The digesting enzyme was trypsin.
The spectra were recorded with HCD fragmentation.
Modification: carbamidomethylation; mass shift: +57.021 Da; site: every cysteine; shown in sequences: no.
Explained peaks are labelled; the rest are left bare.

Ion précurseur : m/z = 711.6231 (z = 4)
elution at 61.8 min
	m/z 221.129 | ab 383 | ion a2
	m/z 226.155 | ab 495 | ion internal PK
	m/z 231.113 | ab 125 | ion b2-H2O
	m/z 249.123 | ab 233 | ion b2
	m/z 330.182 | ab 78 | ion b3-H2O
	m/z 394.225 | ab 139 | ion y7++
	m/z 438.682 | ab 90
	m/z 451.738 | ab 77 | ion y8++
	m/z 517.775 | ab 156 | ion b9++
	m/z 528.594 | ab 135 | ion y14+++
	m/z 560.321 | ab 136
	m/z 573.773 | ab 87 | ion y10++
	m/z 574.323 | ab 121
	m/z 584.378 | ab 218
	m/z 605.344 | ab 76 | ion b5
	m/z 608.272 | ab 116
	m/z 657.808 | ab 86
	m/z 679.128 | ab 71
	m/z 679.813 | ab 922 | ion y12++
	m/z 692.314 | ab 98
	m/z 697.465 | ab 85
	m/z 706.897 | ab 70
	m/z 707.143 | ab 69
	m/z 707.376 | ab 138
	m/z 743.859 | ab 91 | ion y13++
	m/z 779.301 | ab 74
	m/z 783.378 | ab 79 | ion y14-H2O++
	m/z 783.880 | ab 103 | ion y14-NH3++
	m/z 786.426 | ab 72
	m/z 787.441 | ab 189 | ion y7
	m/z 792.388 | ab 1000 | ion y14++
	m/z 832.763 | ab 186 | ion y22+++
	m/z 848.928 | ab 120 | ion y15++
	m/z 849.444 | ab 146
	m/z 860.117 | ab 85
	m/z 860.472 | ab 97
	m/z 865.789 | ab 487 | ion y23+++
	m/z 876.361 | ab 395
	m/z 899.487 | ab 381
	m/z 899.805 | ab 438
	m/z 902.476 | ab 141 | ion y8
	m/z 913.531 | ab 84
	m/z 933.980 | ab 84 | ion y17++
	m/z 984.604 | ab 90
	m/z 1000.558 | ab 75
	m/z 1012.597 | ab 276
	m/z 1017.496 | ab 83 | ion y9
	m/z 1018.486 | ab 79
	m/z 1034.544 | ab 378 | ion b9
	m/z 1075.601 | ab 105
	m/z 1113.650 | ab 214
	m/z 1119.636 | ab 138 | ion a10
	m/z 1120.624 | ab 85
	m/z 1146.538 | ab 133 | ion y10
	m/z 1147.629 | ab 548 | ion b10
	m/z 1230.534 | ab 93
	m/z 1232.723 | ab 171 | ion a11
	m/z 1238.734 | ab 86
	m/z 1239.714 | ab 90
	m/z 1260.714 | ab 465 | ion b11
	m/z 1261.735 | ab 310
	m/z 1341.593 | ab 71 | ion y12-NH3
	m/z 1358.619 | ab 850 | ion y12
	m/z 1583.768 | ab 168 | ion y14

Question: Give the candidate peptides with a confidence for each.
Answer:
1) FTVTRPFQGLIPKPDEDDANRLGEK - 99%